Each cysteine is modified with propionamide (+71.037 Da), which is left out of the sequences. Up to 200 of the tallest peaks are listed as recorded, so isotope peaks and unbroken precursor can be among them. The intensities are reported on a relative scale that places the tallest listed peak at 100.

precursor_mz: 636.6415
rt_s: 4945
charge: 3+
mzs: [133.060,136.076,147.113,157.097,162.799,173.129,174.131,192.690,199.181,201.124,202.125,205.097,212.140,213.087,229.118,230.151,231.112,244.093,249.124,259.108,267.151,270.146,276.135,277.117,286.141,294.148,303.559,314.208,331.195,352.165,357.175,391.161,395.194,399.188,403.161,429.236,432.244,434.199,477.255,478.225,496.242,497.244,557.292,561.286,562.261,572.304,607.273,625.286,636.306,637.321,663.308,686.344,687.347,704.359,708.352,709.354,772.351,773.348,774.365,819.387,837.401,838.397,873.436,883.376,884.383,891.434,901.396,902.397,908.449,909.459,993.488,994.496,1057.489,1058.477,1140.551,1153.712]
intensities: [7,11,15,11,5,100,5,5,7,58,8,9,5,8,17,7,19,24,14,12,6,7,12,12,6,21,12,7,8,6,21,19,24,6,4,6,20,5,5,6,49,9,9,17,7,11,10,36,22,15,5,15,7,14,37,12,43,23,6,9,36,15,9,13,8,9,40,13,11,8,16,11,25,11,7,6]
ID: SLIDQFFGVEFETTM(ox)K, 99%
Modifications: oxidation on M15; Formula: C87H130N18O28S; Calculated monoisotopic mass: 1906.9023 Da; Explained intensity: 79%; Cleavages seen: 14 of 15; Species: Bos taurus; Residues the ladder does not order: S1-L2
Ions assigned: 147.11 y1 | 157.10 internal GV | 173.13 a2 | 174.13 a2 13C | 201.12 b2 | 202.13 b2 13C | 205.10 internal FG | 229.12 internal ID | 230.15 y2-CH4SO | 244.09 internal DQ | 276.14 y2-H2O | 277.12 y2-NH3 | 286.14 internal GVE | 294.15 y2 | 314.21 b3 | 331.20 y3-CH4SO | 352.17 internal FFG | 357.18 internal IDQ | 391.16 internal DQF | 395.19 y3 | 429.24 b4 | 432.24 y4-CH4SO | 478.23 y4-H2O | 496.24 y4 | 497.24 y4 13C | 557.29 b5 | 561.29 y5-CH4SO | 607.27 y5-H2O | 625.29 y5 | 686.34 b6-H2O | 687.35 b6-H2O 13C | 704.36 b6 | 708.35 y6-CH4SO | 709.35 y6-CH4SO 13C | 772.35 y6 | 773.35 y6 13C | 837.40 y7-CH4SO | 838.40 y7-CH4SO 13C | 883.38 y7-H2O | 884.38 y7-H2O 13C | 891.43 b8-NH3 | 901.40 y7 | 902.40 y7 13C | 908.45 b8 | 909.46 b8 13C | 993.49 y9-CH4SO | 994.50 y9-CH4SO 13C | 1057.49 y9 | 1140.55 y10-CH4SO

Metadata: The material is from Bos taurus. Sample details: strain: German Holstein; material: kidney cortex and medulla; medium: total mixed ration, 15% crude protein. Cleaved with trypsin. Data acquired on Q Exactive HF.